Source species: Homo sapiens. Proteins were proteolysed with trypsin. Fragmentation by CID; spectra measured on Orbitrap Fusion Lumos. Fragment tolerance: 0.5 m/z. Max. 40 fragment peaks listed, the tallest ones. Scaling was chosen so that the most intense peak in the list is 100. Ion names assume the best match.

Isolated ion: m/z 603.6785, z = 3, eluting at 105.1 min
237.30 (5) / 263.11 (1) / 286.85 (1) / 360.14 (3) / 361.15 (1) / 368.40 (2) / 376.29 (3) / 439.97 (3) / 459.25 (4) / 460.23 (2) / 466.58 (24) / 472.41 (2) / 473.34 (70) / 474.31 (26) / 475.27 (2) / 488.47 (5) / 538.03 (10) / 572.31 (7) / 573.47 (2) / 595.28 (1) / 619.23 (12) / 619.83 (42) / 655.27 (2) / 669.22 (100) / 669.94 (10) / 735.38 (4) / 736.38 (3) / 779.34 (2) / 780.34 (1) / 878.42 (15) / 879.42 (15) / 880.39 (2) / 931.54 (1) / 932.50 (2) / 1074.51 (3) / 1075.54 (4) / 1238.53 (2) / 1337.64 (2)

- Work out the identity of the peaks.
  m/z 376.29: y1 +K[+229.1629]
m/z 473.34: y2 +P
m/z 237.30: y2 2+
m/z 572.31: y3 +V
m/z 735.38: y4 +Y
m/z 931.54: y6 +PV
m/z 466.58: y6 2+
m/z 779.34: b4
m/z 878.42: b5 +V
m/z 439.97: b5 2+
m/z 488.47: b6 2+ +P
m/z 1074.51: b7 +V
m/z 538.03: b7 2+
m/z 619.23: b8 2+ +Y
m/z 669.22: b9 2+ +V
m/z 474.31: y2 isotope
m/z 573.47: y3 isotope

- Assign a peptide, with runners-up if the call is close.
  {"[+229.1629]-YQEEVPVYVPK[+229.1629]": 0.99}

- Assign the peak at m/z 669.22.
  The annotation at m/z 669.22 is b9 2+, which stands for the first 9 residues (YQEEVPVYV), charge 2+.

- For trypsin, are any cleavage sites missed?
  No missed cleavages.

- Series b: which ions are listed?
  b4, b5, b6, b7, b8 and b9.

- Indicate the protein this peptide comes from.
  Centromere/kinetochore protein zw10 homolog (ZW10, O43264), residues 709 to 719.